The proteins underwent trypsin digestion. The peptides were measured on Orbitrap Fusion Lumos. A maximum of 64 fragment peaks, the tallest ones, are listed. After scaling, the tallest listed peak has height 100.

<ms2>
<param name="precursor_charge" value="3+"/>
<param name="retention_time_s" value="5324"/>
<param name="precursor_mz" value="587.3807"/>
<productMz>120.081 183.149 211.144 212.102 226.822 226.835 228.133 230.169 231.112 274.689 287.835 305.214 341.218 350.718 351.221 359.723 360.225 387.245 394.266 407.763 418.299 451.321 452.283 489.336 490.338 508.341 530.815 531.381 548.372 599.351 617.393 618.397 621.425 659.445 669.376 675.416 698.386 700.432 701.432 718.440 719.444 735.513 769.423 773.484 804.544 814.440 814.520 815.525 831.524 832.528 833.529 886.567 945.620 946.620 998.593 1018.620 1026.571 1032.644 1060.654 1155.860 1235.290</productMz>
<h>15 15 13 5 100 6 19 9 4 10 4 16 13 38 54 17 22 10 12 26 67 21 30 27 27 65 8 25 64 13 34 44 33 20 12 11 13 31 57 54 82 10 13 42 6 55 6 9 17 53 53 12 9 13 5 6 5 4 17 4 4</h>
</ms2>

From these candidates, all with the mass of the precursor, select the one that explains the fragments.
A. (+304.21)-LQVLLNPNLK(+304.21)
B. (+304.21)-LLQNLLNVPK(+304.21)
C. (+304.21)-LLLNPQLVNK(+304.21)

Answer: B
Matched b and y fragment ions: 2 for A, 8 for B and 3 for C.

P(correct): 99%
Peak labels:
ion	m/z
y2++	274.689
cleaved tag	305.214
b1	418.299
y1	451.321
b2	531.381
y2	548.372
b3	659.445
b4	773.484
b5	886.567